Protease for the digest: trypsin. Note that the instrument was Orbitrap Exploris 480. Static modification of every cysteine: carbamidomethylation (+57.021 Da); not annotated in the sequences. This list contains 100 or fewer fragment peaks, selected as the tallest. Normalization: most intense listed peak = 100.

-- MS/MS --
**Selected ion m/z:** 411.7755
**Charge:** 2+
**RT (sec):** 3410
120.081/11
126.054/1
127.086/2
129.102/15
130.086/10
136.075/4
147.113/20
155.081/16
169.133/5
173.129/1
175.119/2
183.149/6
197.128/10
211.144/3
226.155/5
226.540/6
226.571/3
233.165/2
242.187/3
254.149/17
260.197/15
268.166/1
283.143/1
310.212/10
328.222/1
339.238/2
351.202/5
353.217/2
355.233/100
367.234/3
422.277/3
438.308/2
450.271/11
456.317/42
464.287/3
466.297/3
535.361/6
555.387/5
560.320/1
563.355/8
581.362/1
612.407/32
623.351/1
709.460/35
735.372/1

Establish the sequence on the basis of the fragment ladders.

The 2+ precursor at m/z 411.7755 corresponds to a neutral mass of 821.536 Da.

y fragments, read from the C-terminus, starting with one water and one proton (19.018):
y1 147.113: +128.095 = K
y2 260.197: +113.084 = L/I
y4 456.317: +196.120 = a mass that would fit P + V
y5 555.387: +99.070 = V
y6 612.407: +57.020 = G
y7 709.460: +97.053 = P
Step from the final y ion to the whole peptide (MH+): 113.08 = L/I

b ions: N-terminus first, starting mass one proton (1.007):
b2 211.144: +210.137 = a mass that would fit L/I + P
b3 268.166: +57.022 = G
b4 367.234: +99.068 = V
b5 464.287: +97.053 = P
b6 563.355: +99.068 = V
Final b -> MH+ less water: 241.18 = a mass that would fit K + L/I

The matching peptide is IPGVPVLK; 821.537 Da is its calculated mass. The ladders do not distinguish L from I.

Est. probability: 99%
Assigned peaks: 127.09 -> PG-CO internal | 129.10 -> y1-H2O | 130.09 -> y1-NH3 | 147.11 -> y1 | 155.08 -> PG internal | 169.13 -> VP-CO internal | 183.15 -> a2 | 197.13 -> VP internal | 211.14 -> b2 | 242.19 -> y2-H2O | 254.15 -> PGV internal | 260.20 -> y2 | 268.17 -> b3 | 310.21 -> PVL internal | 339.24 -> a4 | 351.20 -> PGVP internal | 353.22 -> GVPV internal | 355.23 -> y7²⁺ | 367.23 -> b4 | 438.31 -> y4-H2O | 450.27 -> PGVPV internal | 456.32 -> y4 | 464.29 -> b5 | 535.36 -> a6 | 555.39 -> y5 | 563.36 -> b6 | 612.41 -> y6 | 709.46 -> y7